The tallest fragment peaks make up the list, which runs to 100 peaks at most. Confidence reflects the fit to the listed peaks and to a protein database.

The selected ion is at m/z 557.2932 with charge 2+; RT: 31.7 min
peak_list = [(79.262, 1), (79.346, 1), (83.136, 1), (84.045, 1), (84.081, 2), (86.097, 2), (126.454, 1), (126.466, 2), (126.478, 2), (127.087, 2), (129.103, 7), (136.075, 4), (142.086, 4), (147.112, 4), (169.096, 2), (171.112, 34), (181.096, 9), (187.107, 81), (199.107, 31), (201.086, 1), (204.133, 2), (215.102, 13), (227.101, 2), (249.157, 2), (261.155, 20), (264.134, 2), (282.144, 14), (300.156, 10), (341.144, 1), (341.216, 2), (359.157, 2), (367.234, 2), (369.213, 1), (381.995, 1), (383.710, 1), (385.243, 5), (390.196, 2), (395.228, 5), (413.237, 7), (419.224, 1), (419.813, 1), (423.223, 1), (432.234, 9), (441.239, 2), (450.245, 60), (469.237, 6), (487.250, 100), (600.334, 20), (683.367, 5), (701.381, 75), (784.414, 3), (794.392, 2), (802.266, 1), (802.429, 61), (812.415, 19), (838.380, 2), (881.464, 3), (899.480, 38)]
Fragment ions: 147.11 [y1 +K], 204.13 [y2 +G], 261.16 [y3 +G], 390.20 [y4 +E], 487.25 [y5 +P], 600.33 [y6 +L], 701.38 [y7 +T], 802.43 [y8 +T], 899.48 [y9 +P], 450.25 [y9++], 215.10 [b2 +DV], 129.10 [y1-H2O], 469.24 [y5-H2O], 683.37 [y7-H2O], 784.41 [y8-H2O], 881.46 [y9-H2O], 441.24 [y9-H2O++], 187.11 [a2], 171.11 [int. PT-CO], 181.10 [int. PT-H2O], 199.11 [int. PT], 227.10 [int. PE], 282.14 [int. PTT-H2O], 300.16 [int. PTT], 341.14 [int. PEGG], 413.24 [int. PTTL], 84.05 [immonium E-H2O], 84.08 [immonium K-NH3], 86.10 [immonium L/I]
Best hit: DVPTTLPEGGK [confident, 99%]
Monoisotopic mass: 1112.5714 Da
Share of listed intensity explained: 88%
Bond coverage: 9 of 10
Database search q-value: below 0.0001
From protein: Porphobilinogen deaminase (SMACR_07975, A0A8S8ZMP3)
Protein positions: 86-96
Organism: Sordaria macrospora
Neutral mass: 1112.572 Da

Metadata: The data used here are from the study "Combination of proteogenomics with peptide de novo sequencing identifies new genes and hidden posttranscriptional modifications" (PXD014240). Taxon: Sordaria macrospora. Sample conditions: strain: R19027 (wild type); genotype: wild type; genome: PRJNA391581; material: mycelium; time: 7 days; medium: BMM liquid medium; method: trypsin digestion, pH 8. Proteins were cut into peptides with trypsin.